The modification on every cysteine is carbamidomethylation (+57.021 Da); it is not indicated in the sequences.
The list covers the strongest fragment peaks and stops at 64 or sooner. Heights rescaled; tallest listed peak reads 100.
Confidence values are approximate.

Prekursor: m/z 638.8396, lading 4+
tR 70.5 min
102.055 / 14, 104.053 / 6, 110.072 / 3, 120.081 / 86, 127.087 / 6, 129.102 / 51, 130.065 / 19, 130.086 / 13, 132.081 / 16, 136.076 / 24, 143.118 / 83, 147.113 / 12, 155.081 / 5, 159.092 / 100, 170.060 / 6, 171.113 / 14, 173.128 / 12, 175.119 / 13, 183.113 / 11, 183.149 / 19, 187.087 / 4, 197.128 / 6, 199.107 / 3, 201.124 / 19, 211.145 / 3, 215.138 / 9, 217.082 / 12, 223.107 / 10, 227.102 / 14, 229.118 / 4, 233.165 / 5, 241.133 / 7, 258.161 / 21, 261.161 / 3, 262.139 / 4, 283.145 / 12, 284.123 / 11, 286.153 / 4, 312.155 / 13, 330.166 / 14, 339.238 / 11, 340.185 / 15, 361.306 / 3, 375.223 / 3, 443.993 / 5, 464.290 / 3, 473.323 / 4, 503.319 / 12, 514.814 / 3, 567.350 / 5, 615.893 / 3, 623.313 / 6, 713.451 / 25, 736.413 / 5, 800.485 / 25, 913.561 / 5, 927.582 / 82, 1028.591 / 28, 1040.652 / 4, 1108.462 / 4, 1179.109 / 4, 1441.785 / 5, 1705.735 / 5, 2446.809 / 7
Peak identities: 159.092 -> imm W; 120.081 -> imm F; 143.118 -> a2; 129.102 -> y1-H2O; 1028.591 -> y9; 800.485 -> y7; 713.451 -> y6; 136.076 -> imm Y; 258.161 -> internal WV-CO; 201.124 -> internal SI; 183.149 -> internal PI-CO; 171.113 -> b2; 102.055 -> imm E; 130.086 -> y1-NH3; 147.113 -> y1; 173.128 -> internal SI-CO; 503.319 -> y4; 339.238 -> internal PIK; 183.113 -> internal SI-H2O; 567.350 -> internal PIKLD; 233.165 -> internal LF-CO; 913.561 -> y8; 229.118 -> internal DL; 262.139 -> y2; 286.153 -> internal WV; 211.145 -> internal PI; 375.223 -> y3; 261.161 -> internal LF
Best match: GLFYKEEDGSIWVDLSPIKLDK [very likely, 90%]
Elemental formula: C119H182N26O36
Monoisotopic mass: 2551.3210 Da
Cleavages seen: 9 of 21
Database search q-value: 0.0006
Protein match: Arginine--tRNA ligase (argS, A0AAE6IVN8)
Measured neutral mass: 2551.329 Da

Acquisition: Conditions of this sample: material: cell pellet. The digestion used trypsin. Instrument used: Q Exactive.